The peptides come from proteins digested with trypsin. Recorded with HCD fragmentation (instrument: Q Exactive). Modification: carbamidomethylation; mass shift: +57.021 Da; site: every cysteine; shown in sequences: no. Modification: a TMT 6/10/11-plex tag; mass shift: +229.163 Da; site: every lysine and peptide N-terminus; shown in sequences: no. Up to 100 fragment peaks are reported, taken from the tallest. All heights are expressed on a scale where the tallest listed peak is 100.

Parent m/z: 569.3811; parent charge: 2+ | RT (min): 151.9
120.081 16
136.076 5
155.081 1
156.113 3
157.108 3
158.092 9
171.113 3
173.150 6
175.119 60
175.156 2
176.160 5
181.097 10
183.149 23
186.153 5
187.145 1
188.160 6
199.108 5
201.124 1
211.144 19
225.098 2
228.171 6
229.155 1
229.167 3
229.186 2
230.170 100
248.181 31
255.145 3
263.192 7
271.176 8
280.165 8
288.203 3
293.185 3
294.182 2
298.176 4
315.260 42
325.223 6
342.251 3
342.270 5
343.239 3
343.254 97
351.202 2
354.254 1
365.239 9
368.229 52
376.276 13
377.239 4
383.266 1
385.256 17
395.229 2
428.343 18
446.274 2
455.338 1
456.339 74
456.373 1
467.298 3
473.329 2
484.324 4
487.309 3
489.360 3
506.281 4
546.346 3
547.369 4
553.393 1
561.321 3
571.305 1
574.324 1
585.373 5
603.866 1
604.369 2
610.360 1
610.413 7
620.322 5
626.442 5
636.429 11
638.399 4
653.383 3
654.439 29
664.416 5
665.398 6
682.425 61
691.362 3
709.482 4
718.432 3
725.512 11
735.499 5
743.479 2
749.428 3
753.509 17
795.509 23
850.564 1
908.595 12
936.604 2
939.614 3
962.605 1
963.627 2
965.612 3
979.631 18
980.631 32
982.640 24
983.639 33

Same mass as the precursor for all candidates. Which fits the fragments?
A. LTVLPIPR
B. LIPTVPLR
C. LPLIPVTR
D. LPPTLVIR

The peptide is LIPTVPLR (B).

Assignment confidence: 0.99
Fragment matches:
175.119,y1
288.203,y2
385.256,y3
484.324,y4
585.373,y5
682.425,y6
795.509,y7
343.254,b1
456.339,b2
553.393,b3
654.439,b4
753.509,b5
850.564,b6
157.108,y1-H2O
158.092,y1-NH3
271.176,y2-NH3
368.229,y3-NH3
467.298,y4-NH3
664.416,y6-H2O
665.398,y6-NH3
636.429,b4-H2O
735.499,b5-H2O
315.260,a1
428.343,a2
626.442,a4
725.512,a5
171.113,internal-PT-CO
181.097,internal-PT-H2O
183.149,internal-IP-CO
199.108,internal-PT
201.124,internal-TV
211.144,internal-IP
280.165,internal-PTV-H2O
298.176,internal-PTV
395.229,internal-PTVP
230.170,cleaved tag